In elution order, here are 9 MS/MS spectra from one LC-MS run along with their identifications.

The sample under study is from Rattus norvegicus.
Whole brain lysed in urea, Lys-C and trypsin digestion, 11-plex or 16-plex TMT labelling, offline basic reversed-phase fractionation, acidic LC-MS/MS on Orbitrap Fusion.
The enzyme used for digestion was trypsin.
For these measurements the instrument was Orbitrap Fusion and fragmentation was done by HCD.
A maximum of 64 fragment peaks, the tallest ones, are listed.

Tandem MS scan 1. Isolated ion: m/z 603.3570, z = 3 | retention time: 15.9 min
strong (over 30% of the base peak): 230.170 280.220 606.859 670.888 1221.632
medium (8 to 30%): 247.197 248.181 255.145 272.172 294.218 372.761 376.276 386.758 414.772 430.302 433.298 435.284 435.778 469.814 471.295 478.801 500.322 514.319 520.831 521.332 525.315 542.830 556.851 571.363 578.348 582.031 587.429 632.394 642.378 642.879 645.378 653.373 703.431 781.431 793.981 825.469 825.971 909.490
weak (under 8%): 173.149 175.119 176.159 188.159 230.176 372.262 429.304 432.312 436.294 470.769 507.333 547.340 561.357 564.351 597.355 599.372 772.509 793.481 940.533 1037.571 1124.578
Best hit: (tmt)-K(tmt)PSGAGAGAGAGPVPR
Conf.: very high, 99%
Cleavages seen: 13 of 15; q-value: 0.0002; Precursor neutral mass: 1807.049 Da
Fragment annotation:
175.119 → y1
272.172 → y2
525.315 → y5
653.373 → y7
781.431 → y9
909.490 → y11
1124.578 → y14
1221.632 → y15
587.429 → b1
294.218 → b1^2
414.772 → b4^2
478.801 → b6^2
514.319 → b7^2
542.830 → b8^2
578.348 → b9^2
606.859 → b10^2
642.378 → b11^2
670.888 → b12^2
255.145 → y2-NH3
597.355 → precursor-H2O^3
230.170 → cleaved tag
642.879 → b11^2 M+1

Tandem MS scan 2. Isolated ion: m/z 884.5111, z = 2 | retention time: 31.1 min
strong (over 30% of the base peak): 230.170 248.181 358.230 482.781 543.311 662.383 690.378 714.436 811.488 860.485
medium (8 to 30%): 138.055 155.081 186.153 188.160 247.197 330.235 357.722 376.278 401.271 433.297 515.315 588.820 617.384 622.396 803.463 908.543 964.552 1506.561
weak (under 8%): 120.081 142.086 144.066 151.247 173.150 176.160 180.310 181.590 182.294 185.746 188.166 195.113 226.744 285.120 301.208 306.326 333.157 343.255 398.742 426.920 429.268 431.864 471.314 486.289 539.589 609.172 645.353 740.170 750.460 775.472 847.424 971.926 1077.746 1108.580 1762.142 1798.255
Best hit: (tmt)-QAGGFLGPPPPSGK(tmt)
Conf.: very high, 99%
Cleavages seen: 12 of 13; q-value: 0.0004; Precursor neutral mass: 1767.008 Da
Fragment annotation:
376.278 → y1
433.297 → y2
617.384 → y4
714.436 → y5
811.488 → y6
908.543 → y7
358.230 → b1
429.268 → b2
486.289 → b3
543.311 → b4
690.378 → b5
803.463 → b6
860.485 → b7
330.235 → a1
401.271 → a2
515.315 → a4
662.383 → a5
775.472 → a6
155.081 → int GP
195.113 → int PP
333.157 → int AGGF
120.081 → immonium F
230.170 → cleaved tag

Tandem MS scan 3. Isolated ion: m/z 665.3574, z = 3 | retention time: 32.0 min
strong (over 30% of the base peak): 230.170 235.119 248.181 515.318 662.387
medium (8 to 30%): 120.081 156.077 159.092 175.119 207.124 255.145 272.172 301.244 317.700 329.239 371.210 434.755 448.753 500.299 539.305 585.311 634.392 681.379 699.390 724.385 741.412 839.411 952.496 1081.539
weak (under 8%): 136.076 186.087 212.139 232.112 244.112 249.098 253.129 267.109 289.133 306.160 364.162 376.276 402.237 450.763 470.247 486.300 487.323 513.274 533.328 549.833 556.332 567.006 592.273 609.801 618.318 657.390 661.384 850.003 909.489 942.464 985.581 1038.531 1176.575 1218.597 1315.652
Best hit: (tmt)-VWFPHELDGQGARPR
Conf.: very high, 99%
Cleavages seen: 10 of 14; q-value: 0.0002; Precursor neutral mass: 1993.050 Da
Fragment annotation:
175.119 → y1
272.172 → y2
556.332 → y5
741.412 → y7
371.210 → y7^2
618.318 → y11^2
329.239 → b1
515.318 → b2
662.387 → b3
448.753 → b5^2
513.274 → b6^2
255.145 → y2-NH3
539.305 → y5-NH3
724.385 → y7-NH3
839.411 → y8-NH3
952.496 → y9-NH3
1081.539 → y10-NH3
1218.597 → y11-NH3
609.801 → y11-NH3^2
1315.652 → y12-NH3
301.244 → a1
487.323 → a2
634.392 → a3
186.087 → int GQ
207.124 → int PH-CO
235.119 → int PH
249.098 → int HE-H2O
267.109 → int HE
364.162 → int PHE
592.273 → int PHELD
120.081 → immonium F
159.092 → immonium W
230.170 → cleaved tag

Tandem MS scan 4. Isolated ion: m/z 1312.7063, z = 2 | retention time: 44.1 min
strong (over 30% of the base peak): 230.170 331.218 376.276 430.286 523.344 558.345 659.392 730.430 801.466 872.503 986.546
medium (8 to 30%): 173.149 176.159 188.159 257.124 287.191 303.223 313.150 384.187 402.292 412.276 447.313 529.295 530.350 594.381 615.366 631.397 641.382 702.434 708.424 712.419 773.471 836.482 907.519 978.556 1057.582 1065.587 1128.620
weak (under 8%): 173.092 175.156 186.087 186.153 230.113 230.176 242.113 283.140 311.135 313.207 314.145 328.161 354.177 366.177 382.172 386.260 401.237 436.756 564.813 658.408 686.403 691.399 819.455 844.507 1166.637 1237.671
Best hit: (tmt)-TVQTAAANAASTAATSAAQNAFK(tmt)
Conf.: very high, 99%
Cleavages seen: 20 of 22; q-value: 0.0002; Precursor neutral mass: 2623.398 Da
Fragment annotation:
376.276 → y1
523.344 → y2
594.381 → y3
708.424 → y4
836.482 → y5
907.519 → y6
978.556 → y7
1065.587 → y8
1166.637 → y9
1237.671 → y10
331.218 → b1
430.286 → b2
558.345 → b3
659.392 → b4
730.430 → b5
801.466 → b6
872.503 → b7
986.546 → b8
1057.582 → b9
1128.620 → b10
691.399 → y4-NH3
819.455 → y5-NH3
412.276 → b2-H2O
641.382 → b4-H2O
712.419 → b5-H2O
303.223 → a1
402.292 → a2
530.350 → a3
631.397 → a4
702.434 → a5
773.471 → a6
844.507 → a7
173.092 → int TA
186.087 → int AN
230.113 → int QT
257.124 → int AAN
314.145 → int AQN
328.161 → int AAAN
230.170 → cleaved tag

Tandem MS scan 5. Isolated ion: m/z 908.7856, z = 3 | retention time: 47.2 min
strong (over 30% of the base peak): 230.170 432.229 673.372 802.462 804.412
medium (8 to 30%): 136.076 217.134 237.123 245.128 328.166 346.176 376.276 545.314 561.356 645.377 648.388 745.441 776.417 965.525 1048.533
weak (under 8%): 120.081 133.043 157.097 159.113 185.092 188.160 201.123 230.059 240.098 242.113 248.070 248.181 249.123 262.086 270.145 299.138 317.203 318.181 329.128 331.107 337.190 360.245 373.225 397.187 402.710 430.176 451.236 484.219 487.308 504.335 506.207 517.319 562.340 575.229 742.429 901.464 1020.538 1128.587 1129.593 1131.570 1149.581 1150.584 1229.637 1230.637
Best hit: (tmt)-SDIQMPFTC(cam)SVTYYGPSGQK(tmt)
Conf.: very high, 99%
Cleavages seen: 17 of 19; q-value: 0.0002; Precursor neutral mass: 2723.335 Da
Fragment annotation:
376.276 → y1
504.335 → y2
561.356 → y3
648.388 → y4
745.441 → y5
373.225 → y5^2
802.462 → y6
965.525 → y7
1128.587 → y8
1229.637 → y9
317.203 → b1
432.229 → b2
545.314 → b3
673.372 → b4
804.412 → b5
901.464 → b6
1048.533 → b7
1149.581 → b8
487.308 → y2-NH3
1131.570 → b8-H2O
517.319 → a3
645.377 → a4
776.417 → a5
1020.538 → a7
157.097 → int PS-CO
185.092 → int PS
201.123 → int VT
217.134 → int PF-CO
230.059 → int C(cam)S-H2O
242.113 → int GPS
245.128 → int PF
248.070 → int C(cam)S
249.123 → int FT
262.086 → int TC(cam)
328.166 → int PFT-H2O
346.176 → int PFT
506.207 → int PFTC(cam)
120.081 → immonium F
133.043 → immonium C(cam)
136.076 → immonium Y
230.170 → cleaved tag
1129.593 → y8 M+1
1150.584 → b8 M+1
1230.637 → y9 M+1

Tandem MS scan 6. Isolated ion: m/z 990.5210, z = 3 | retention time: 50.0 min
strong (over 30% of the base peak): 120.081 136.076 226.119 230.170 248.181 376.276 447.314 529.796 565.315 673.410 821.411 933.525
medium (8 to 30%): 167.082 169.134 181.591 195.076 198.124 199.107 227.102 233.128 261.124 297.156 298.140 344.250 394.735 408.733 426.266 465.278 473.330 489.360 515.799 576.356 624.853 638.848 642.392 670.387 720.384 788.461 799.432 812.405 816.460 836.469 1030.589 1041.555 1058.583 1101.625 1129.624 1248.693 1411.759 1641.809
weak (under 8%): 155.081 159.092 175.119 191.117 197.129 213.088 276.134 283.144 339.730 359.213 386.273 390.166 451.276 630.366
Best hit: (tmt)-RGPFELEAFYSDPQAVPYPEAK(tmt)
Conf.: very high, 99%
Cleavages seen: 14 of 21; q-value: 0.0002; Precursor neutral mass: 2968.541 Da
Fragment annotation:
376.276 → y1
447.314 → y2
576.356 → y3
673.410 → y4
836.469 → y5
933.525 → y6
386.273 → b1
816.460 → b5
408.733 → b5^2
465.278 → b6^2
1058.583 → b7
529.796 → b7^2
1129.624 → b8
565.315 → b8^2
638.848 → b9^2
720.384 → b10^2
1641.809 → b12
821.411 → b12^2
426.266 → b2-NH3
670.387 → b4-NH3
799.432 → b5-NH3
1041.555 → b7-NH3
812.405 → b12-H2O^2
788.461 → a5
1030.589 → a7
1101.625 → a8
155.081 → int GP
169.134 → int VP-CO
197.129 → int VP
198.124 → int PQ-CO
199.107 → int PE-CO
213.088 → int DP
226.119 → int PQ
227.102 → int PE
233.128 → int PY-CO
261.124 → int PY
297.156 → int PQA
298.140 → int PEA
390.166 → int YPE
120.081 → immonium F
136.076 → immonium Y
230.170 → cleaved tag

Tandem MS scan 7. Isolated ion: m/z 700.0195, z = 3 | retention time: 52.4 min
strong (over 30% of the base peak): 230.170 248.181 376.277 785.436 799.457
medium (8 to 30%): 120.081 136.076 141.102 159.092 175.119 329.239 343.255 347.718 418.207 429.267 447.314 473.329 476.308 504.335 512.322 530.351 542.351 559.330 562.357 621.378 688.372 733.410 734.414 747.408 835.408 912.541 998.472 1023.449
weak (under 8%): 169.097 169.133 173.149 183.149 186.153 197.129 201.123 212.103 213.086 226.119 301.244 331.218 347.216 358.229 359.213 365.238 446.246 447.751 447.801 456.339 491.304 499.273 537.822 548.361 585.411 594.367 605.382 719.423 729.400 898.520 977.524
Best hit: (tmt)-QALQDLLSEYM(ox)NNTGR
Conf.: high, 90%
Cleavages seen: 6 of 15; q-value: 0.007; Precursor neutral mass: 2097.037 Da
Fragment annotation:
175.119 → y1
358.229 → b1
429.267 → b2
542.351 → b3
785.436 → b5
898.520 → b6
1023.449 → y9-CH4SO
136.076 → immonium Y
230.170 → cleaved tag

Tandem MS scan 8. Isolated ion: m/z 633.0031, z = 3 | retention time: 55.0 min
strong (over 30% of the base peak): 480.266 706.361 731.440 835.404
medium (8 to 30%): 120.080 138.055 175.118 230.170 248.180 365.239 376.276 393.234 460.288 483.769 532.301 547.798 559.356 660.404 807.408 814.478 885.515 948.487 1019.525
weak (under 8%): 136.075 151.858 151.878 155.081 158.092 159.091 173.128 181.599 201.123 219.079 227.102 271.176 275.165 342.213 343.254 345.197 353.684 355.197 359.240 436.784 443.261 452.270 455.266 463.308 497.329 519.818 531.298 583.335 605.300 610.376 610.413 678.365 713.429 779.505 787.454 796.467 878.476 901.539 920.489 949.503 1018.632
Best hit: (tmt)-YSPEEIAM(ox)ATVTALR
Conf.: very high, 99%
Cleavages seen: 12 of 14; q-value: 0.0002; Precursor neutral mass: 1895.987 Da
Fragment annotation:
175.118 → y1
359.240 → y3
460.288 → y4
559.356 → y5
660.404 → y6
731.440 → y7
878.476 → y8
393.234 → b1
480.266 → b2
706.361 → b4
835.404 → b5
948.487 → b6
1019.525 → b7
158.092 → y1-NH3
271.176 → y2-NH3
342.213 → y3-NH3
443.261 → y4-NH3
713.429 → y7-H2O
814.478 → y8-CH4SO
885.515 → y9-CH4SO
365.239 → a1
452.270 → a2
678.365 → a4
807.408 → a5
920.489 → a6
173.128 → int TV-CO
201.123 → int TV
219.079 → int AM(ox)
227.102 → int PE
136.075 → immonium Y
230.170 → cleaved tag

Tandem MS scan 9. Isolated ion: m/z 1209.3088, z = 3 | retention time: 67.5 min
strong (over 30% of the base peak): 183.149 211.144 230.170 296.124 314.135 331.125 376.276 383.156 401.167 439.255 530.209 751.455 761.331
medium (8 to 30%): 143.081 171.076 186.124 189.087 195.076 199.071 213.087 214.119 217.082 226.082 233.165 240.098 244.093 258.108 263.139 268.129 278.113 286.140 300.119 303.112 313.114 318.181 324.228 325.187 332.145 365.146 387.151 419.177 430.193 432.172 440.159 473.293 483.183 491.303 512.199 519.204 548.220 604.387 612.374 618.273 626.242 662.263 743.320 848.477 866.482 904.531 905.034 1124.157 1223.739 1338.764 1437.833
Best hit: (ac)-TSTSENVLFGMGNPLLDISAVVDK(tmt)DFLDK(tmt)
Conf.: very high, 99%
Cleavages seen: 14 of 28; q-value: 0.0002; Precursor neutral mass: 3624.905 Da
Fragment annotation:
376.276 → y1
491.303 → y2
604.387 → y3
751.455 → y4
866.482 → y5
1223.739 → y6
612.374 → y6^2
1338.764 → y7
1437.833 → y8
904.531 → y12^2
332.145 → b3
419.177 → b4
548.220 → b5
662.263 → b6
761.331 → b7
473.293 → y2-H2O
848.477 → y5-H2O
213.087 → b2-H2O
314.135 → b3-H2O
401.167 → b4-H2O
530.209 → b5-H2O
743.320 → b7-H2O
171.076 → int ST-H2O
183.149 → int PL-CO
186.124 → int NV-CO
189.087 → int ST
199.071 → int SE-H2O
211.144 → int PL
214.119 → int NV
217.082 → int SE
226.082 → int EN-H2O
244.093 → int EN
303.112 → int MGN
313.114 → int SEN-H2O
318.181 → int LFG
324.228 → int PLL
325.187 → int NPL
331.125 → int SEN
430.193 → int SENV
432.172 → int TSEN
439.255 → int PLLD
230.170 → cleaved tag
905.034 → y12^2 M+1